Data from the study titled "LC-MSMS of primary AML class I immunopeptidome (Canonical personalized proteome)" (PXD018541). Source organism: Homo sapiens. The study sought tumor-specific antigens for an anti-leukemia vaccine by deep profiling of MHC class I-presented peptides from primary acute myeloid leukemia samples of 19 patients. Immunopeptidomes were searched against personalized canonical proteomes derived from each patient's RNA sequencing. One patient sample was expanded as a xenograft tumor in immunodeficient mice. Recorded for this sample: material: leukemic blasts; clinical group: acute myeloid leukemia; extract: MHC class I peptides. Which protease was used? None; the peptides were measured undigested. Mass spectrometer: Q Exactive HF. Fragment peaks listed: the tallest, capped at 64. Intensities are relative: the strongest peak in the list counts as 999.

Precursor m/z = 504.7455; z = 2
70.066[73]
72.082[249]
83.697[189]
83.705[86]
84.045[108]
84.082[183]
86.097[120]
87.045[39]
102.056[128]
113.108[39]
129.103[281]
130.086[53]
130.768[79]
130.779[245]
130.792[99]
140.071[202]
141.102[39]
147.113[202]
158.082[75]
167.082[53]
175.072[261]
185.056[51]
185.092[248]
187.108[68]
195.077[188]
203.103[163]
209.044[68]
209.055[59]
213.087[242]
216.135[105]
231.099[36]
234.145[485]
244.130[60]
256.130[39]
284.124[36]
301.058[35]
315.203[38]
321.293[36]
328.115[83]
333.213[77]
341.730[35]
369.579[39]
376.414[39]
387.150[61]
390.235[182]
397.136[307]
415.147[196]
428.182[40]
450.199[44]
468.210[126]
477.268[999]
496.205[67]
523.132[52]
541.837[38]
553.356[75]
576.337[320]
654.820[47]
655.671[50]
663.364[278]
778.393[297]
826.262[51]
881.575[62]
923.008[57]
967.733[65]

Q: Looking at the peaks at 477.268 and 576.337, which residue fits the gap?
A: For a gap of 99.069, the match is valine (V), with residue mass 99.068.

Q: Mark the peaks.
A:
- y1 +K, 147.113
- y2 +S, 234.145
- y3 +V, 333.213
- y4 +G, 390.235
- y5 +S, 477.268
- y6 +V, 576.337
- y7 +S, 663.364
- y8 +D, 778.393
- b2 +ET, 231.099
- y1-H2O, 129.103
- y1-NH3, 130.086
- y2-H2O, 216.135
- y3-H2O, 315.203
- b2-H2O, 213.087
- b3-H2O, 328.115
- b4-H2O, 415.147
- a1, 102.056
- a2, 203.103
- int SV, 187.108
- int VSG, 244.130
- imm(V), 72.082
- imm(E-H2O), 84.045
- imm(K-NH3), 84.082

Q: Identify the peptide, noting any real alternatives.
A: ETDSVSGVSK
Match confidence: 99%

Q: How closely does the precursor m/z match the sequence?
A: m/z calculated: 504.7458. Resulting error: -0.7 ppm.

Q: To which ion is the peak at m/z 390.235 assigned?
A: m/z: 390.235 | Ion: y4 | Description: the last 4 residues (GVSK), charge 1+

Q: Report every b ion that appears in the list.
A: b2.